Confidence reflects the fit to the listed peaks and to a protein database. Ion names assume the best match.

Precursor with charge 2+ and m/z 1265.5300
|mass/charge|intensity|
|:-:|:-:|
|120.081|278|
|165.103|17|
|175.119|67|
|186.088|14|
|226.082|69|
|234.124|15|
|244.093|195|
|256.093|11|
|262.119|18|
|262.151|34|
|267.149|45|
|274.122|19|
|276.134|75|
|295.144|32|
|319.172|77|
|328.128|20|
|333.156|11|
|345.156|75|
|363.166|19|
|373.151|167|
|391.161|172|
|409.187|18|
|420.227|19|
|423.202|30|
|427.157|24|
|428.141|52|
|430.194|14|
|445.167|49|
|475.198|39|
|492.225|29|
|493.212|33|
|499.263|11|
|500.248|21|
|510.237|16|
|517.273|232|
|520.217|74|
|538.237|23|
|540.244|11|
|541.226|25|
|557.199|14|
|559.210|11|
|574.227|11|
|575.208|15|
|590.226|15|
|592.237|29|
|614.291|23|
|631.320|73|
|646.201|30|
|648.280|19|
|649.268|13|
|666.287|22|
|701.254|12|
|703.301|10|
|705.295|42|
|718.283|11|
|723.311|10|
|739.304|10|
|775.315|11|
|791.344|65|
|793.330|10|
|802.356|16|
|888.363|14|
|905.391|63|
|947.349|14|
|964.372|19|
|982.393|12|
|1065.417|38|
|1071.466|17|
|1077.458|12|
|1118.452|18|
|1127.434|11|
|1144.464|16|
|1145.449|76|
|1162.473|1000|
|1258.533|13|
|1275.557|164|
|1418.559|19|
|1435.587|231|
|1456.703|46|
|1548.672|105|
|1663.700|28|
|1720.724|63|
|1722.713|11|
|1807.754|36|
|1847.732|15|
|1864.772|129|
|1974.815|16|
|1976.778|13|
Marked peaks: 175.119 is y1 +R, 262.151 is y2 +S, 319.172 is y3 +G, 517.273 is y5 +PT, 631.320 is y6 +N, 791.344 is y7 +C(+57.02), 905.391 is y8 +N, 1065.417 is y9 +C(+57.02), 1162.473 is y10 +P, 1275.557 is y11 +L, 1435.587 is y12 +C(+57.02), 1548.672 is y13 +I, 1663.700 is y14 +D, 1720.724 is y15 +G, 1807.754 is y16 +S, 1864.772 is y17 +G, 244.093 is b2 +EN, 391.161 is b3 +F, 666.287 is b5 +FQ, 723.311 is b6 +G, 982.393 is b9 +SGD, 499.263 is y5-18, 500.248 is y5-17, 614.291 is y6-17, 888.363 is y8-17, 1144.464 is y10-18, 1145.449 is y10-17, 1258.533 is y11-17, 1418.559 is y12-17, 1847.732 is y17-17, 1974.815 is y18-18, 226.082 is b2-18, 373.151 is b3-18, 520.217 is b4-18, 648.280 is b5-18, 649.268 is b5-17, 705.295 is b6-18, 964.372 is b9-18, 1077.458 is b10-18, 363.166 is a3, 186.088 is int. QG, 234.124 is int. NF-28, 262.119 is int. NF, 267.149 is int. FF-28, 274.122 is int. IC(+57.02), 276.134 is int. FQ, 295.144 is int. FF, 333.156 is int. FQG, 409.187 is int. NFF, 423.202 is int. FFQ, 120.081 is imm F
Leading candidate: ENFFQGSGDIC(+57.02)LPC(+57.02)NC(+57.02)NPTGSR (0.99)
Mods: carbamidomethylation on C11, carbamidomethylation on C14 and carbamidomethylation on C16
Molecular formula: C103H156N32O37S3
Precursor error: -0.7 ppm
Share of listed intensity explained: 84%
Order not fixed by the main ion series: E1-N2, F4-Q5, P18-T19

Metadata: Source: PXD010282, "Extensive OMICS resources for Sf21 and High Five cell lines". Species listed for the study: Spodoptera frugiperda and Trichoplusia ni. Sample conditions: strain: Sf21; material: cells; extract: tryptic peptides, high pH reversed-phase prefractionated; method: MaxQuant Andromeda peak list, HCD FTMS. The peptides result from digestion with trypsin. Fragments with a clear isotope pattern were recalculated as singly charged ions.